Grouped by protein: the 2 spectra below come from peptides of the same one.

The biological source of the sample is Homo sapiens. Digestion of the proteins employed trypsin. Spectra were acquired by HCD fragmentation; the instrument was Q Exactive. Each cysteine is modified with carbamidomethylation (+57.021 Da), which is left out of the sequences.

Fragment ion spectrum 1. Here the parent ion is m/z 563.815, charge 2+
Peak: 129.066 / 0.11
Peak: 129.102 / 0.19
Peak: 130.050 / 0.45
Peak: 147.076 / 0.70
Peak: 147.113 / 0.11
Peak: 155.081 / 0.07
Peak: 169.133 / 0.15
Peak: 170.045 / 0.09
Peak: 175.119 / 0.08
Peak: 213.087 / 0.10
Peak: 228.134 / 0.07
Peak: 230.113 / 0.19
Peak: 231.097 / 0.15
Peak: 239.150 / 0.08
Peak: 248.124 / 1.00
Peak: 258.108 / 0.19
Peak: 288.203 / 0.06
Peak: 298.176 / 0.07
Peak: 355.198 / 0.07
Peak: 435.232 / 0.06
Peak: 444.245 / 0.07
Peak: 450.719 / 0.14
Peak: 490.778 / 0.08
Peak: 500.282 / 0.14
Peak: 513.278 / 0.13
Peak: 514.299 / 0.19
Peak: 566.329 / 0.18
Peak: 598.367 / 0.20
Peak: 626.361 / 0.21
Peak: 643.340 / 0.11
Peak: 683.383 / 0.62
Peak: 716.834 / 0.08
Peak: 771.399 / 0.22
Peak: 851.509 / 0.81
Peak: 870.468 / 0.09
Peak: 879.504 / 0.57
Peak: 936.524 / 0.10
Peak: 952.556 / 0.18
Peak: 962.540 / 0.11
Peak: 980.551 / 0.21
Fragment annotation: [(147.076, "y1"), (248.124, "y2"), (444.245, "y4"), (513.278, "b4"), (626.361, "b5"), (683.383, "b6"), (879.504, "b8"), (980.551, "b9"), (490.778, "b9^2+"), (129.066, "y1-H2O"), (130.050, "y1-NH3"), (230.113, "y2-H2O"), (231.097, "y2-NH3"), (239.150, "b2-NH3"), (962.540, "b9-H2O"), (598.367, "a5"), (851.509, "a8"), (952.556, "a9"), (155.081, "internal GP"), (258.108, "internal EQ"), (298.176, "internal PVT"), (355.198, "internal GPVT")]
Possible sequences:
1) VREQLGPVTQ (0.99)

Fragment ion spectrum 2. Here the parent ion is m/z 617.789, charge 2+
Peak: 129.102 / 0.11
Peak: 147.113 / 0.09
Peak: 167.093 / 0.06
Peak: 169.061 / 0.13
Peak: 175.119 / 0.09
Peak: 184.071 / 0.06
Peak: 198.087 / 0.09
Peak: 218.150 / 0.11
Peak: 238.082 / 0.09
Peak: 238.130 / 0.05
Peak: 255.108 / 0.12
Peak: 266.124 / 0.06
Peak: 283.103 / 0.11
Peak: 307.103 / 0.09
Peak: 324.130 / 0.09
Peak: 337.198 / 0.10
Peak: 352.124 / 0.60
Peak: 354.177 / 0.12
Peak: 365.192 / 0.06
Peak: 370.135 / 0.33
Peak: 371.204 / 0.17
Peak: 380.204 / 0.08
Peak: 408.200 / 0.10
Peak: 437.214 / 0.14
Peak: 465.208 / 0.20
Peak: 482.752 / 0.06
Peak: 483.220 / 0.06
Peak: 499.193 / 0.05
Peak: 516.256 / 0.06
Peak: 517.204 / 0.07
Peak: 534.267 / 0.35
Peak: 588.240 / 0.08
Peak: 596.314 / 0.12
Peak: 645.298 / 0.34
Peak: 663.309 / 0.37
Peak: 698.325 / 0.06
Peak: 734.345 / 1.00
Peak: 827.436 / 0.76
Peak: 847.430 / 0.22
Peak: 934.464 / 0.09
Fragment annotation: [(147.113, "y1"), (218.150, "y2"), (371.204, "y3"), (534.267, "y4"), (663.309, "y5"), (734.345, "y6"), (847.430, "y7"), (934.464, "y8"), (129.102, "y1-H2O"), (354.177, "y3-NH3"), (516.256, "y4-H2O"), (645.298, "y5-H2O"), (169.061, "b2-H2O"), (283.103, "b4-H2O"), (370.135, "b5-H2O"), (483.220, "b6-H2O"), (517.204, "internal AEYH[Oxidation]")]
Possible sequences:
1) EGGGSLAEYH[Oxidation]AK (0.90)

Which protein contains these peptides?
Apolipoprotein A-I (APOA1, P15497, Bos taurus).

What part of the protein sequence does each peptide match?
VREQLGPVTQ (83-92), EGGGSLAEYHAK (206-217).

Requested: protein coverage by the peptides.
They cover 22 of 265 residues (8%).